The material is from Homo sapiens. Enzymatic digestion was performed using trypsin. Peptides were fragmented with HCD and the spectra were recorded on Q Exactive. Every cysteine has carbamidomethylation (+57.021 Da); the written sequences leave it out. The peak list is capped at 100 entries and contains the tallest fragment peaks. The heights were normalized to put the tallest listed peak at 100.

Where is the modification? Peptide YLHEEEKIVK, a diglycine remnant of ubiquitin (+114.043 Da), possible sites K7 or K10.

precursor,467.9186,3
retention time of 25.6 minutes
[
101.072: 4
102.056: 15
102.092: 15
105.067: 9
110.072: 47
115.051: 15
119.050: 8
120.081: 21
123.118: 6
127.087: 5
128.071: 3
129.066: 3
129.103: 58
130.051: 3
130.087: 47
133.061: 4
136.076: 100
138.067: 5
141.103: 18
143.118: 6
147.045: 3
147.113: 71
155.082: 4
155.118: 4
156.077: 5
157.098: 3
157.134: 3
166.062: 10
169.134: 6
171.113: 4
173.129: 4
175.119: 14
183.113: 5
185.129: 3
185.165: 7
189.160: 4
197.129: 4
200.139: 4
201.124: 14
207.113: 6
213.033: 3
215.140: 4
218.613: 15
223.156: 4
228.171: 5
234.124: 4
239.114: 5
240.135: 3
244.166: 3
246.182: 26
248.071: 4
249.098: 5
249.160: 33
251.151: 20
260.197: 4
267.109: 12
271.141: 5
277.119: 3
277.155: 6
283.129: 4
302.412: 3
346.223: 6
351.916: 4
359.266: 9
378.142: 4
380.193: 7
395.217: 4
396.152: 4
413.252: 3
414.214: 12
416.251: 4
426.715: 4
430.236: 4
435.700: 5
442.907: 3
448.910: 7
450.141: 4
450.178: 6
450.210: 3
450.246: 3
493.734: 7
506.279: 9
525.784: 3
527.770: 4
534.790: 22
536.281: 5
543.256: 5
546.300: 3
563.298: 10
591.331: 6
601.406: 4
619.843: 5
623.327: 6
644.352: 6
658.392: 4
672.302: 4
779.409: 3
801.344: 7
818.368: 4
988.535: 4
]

K7 bears the modification, and the peptide is YLHEEEK[GG]IVK. The ion evidence from y1 at 147.113, y2 at 246.182 and y3 at 359.266 matches a modified K7 and not a modification on K10.

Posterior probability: 99%
Peaks accounted for: [(136.076, "immonium Y"), (147.113, "y1"), (129.103, "y1-18"), (130.087, "y1-17"), (110.072, "immonium H"), (249.160, "a2"), (246.182, "y2"), (251.151, "int. LH"), (102.056, "immonium E"), (414.214, "b3"), (267.109, "int. HE"), (563.298, "y8^2"), (359.266, "y3"), (801.344, "b6"), (380.193, "int. LHE"), (277.155, "b2"), (619.843, "y9^2"), (228.171, "y2-18"), (249.098, "int. HE-18"), (239.114, "int. HE-28"), (543.256, "b4"), (223.156, "int. LH-28"), (601.406, "y4"), (672.302, "b5"), (988.535, "y7"), (396.152, "int. HEE"), (378.142, "int. HEE-18")]